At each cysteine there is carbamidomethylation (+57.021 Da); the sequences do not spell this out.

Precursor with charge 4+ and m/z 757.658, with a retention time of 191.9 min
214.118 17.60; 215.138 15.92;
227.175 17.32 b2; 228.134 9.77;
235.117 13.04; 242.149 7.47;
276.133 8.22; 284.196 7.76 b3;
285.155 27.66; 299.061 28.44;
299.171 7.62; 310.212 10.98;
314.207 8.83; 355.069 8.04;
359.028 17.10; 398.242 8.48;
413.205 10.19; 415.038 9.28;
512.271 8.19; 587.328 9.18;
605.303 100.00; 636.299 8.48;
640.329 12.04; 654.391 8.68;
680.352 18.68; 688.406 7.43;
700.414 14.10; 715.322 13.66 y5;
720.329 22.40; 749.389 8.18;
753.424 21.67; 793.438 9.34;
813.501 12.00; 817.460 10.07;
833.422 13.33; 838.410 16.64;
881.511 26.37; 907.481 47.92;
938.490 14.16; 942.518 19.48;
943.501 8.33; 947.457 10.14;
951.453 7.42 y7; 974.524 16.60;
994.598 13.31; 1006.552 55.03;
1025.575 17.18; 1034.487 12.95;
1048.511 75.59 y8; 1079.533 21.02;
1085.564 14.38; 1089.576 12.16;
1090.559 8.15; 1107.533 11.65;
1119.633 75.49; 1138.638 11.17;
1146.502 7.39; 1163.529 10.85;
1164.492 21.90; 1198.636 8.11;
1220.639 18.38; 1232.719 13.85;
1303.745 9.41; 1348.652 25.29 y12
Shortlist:
1. LLGAFQAVQHVFLVGVGGSVPHVYEFEK (prob. 0.60)
2. another sequence or form (prob. 0.40)
Observed mass: 3026.603 Da
Probably mixed in: KLPSEVVQLLESNIDPFADR, 3+, precursor 757.40. Ions: 605.303 -> y5 | 720.329 -> y6 | 881.511 -> b8 | 947.457 -> y8 | 994.598 -> b9 | 1034.487 -> y9 | 1163.529 -> y10

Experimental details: The sample was sourced from Schistosoma mansoni. Protein cleavage by trypsin.